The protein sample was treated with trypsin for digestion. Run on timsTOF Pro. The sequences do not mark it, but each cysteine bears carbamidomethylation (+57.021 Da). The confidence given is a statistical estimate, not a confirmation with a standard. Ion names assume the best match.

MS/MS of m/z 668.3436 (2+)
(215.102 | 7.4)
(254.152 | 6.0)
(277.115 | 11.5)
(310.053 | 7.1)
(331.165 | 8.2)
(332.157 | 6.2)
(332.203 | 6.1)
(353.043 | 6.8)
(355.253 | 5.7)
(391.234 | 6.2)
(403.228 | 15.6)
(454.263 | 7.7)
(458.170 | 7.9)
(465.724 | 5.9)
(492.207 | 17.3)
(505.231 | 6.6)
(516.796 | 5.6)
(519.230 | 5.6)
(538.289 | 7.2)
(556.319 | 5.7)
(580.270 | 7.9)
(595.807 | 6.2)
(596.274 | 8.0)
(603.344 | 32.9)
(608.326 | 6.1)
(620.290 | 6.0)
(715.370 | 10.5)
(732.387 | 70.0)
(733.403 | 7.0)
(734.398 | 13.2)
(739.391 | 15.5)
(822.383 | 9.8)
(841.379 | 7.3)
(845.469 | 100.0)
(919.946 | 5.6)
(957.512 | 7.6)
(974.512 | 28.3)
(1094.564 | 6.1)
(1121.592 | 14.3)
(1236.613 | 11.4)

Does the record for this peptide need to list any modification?
No reportable modification.

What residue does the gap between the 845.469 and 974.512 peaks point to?
Measured gap 129.043 versus residue mass 129.043: a match to glutamate (E).

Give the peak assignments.
y3	403.228
y5	603.344
y6	732.387
y7	845.469
y8	974.512
y10	1236.613
b2	215.102
internal FE	277.115
internal DFEL	505.231

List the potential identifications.
* VDFELESLVER (confident, 99%)

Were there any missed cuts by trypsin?
None present.

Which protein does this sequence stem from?
Carboxypeptidase E (LOC118936622, A0A8K9XP44, Oncorhynchus mykiss), residues 426 to 436; it is shared, with other genes numbering 4.

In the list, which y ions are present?
y3, y5, y6, y7, y8 and y10.

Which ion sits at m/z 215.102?
The peak at m/z 215.102 belongs to b2, i.e. the first 2 residues (VD), charge 1+.